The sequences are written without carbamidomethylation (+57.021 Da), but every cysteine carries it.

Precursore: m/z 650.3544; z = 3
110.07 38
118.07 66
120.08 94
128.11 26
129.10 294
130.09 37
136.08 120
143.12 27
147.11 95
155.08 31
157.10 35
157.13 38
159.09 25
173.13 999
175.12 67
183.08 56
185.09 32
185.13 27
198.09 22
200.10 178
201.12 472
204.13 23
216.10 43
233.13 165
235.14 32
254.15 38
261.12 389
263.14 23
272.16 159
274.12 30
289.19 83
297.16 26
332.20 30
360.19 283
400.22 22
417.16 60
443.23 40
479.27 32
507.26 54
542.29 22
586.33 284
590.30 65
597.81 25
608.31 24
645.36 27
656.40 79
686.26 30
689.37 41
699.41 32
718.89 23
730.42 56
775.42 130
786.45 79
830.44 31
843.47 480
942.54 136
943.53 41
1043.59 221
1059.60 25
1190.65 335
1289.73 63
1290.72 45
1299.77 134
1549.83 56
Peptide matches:
#1 SIAQPYVFTVGSLPGKER	99%
Mods: none | Molecular formula: C89H141N23O26 | Theoretical neutral mass: 1948.0418 Da | Cleavages seen: 12 of 17 | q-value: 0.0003 | Protein match: peptidylprolyl isomerase (LOC100831262, I1HWE4) | Position in protein: 134-151 | Observed mass: 1948.041 Da | Order not shown by the fragments: S1-I2, P5-Y6, P14-E17
Fragment annotation: 175.12 is y(1), 586.33 is y(5), 699.41 is y(6), 786.45 is y(7), 843.47 is y(8), 942.54 is y(9), 1043.59 is y(10), 1190.65 is y(11), 1289.73 is y(12), 645.36 is y(12)^2, 1549.83 is y(14), 775.42 is y(14)^2, 201.12 is b(2), 272.16 is b(3), 400.22 is b(4), 830.44 is y(15)-H2O^2, 254.15 is b(3)-H2O, 479.27 is b(5)-H2O, 173.13 is a(2), 129.10 is internal VG-CO, 155.08 is internal PG, 157.10 is internal VG, 157.13 is internal IA-CO, 185.13 is internal IA, 200.10 is internal AQ, 233.13 is internal PY-CO, 235.14 is internal YV-CO, 261.12 is internal PY, 263.14 is internal YV, 297.16 is internal AQP, 360.19 is internal PYV, 507.26 is internal PYVF, 608.31 is internal PYVFT, 120.08 is imm F, 136.08 is imm Y

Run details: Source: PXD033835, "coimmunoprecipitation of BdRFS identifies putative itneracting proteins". Sampled organism(s): Brachypodium distachyon. The study looks for proteins that interact with the Brachypodium distachyon Regulator of Stress and Flowering protein (BdRFS) in healthy leaf tissue. An N-terminally His-SUMO-tagged BdRFS, truncated by its first 45 residues to make it soluble, was used as bait for co-immunoprecipitation, and the eluted proteins were identified by LC-MS/MS. Sample conditions: material: leaf; health: healthy; extract: co-immunoprecipitation eluate, in-gel trypsin digest. Digestion: trypsin. The instrument used was Q Exactive HF. The software merged each recognised isotope cluster into one peak at charge 1.